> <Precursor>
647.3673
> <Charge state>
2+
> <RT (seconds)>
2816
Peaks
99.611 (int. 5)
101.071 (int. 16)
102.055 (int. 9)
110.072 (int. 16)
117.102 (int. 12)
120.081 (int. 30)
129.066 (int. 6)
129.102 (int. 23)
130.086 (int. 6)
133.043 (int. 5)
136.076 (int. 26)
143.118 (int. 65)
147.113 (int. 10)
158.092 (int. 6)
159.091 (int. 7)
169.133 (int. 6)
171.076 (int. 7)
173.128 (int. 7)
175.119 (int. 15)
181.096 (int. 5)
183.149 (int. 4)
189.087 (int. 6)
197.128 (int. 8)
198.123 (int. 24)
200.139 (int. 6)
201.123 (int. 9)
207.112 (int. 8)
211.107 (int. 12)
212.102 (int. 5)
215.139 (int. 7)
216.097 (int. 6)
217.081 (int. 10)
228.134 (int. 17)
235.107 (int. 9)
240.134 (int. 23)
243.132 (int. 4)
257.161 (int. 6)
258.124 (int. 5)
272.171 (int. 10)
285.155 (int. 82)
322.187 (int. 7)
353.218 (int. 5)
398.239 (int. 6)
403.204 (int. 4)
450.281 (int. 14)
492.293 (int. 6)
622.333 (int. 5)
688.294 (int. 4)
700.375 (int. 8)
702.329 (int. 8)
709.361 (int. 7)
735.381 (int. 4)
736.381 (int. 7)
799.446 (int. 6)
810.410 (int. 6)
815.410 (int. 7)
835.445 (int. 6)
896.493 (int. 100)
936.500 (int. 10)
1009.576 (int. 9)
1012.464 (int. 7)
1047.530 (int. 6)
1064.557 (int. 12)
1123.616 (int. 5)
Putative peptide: [Carbamidomethyl]-LNIPVSQVNPR
Confidence: good
Theoretical neutral mass: 1292.7201 Da; Error: -0.0 ppm; Explained intensity: 42%; Cleavages seen: 7 of 10
Interpreted peaks: imm. Q (101.071) | a1 (143.118) | y1-NH3 (158.092) | y1 (175.119) | a2 (257.161) | y2 (272.171) | b2 (285.155) | b3 (398.239) | y6 (700.375) | y7 (799.446) | y8 (896.493) | y9 (1009.576) | y10 (1123.616)

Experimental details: Species: Homo sapiens. Sample conditions: strain: VM-CUB-1; material: cultured cells; genotype: empty vector control; health: urothelial carcinoma; medium: DMEM GlutaMAX with 10% fetal calf serum. Digestion enzyme: trypsin. How were the spectra acquired? On Q Exactive, using HCD.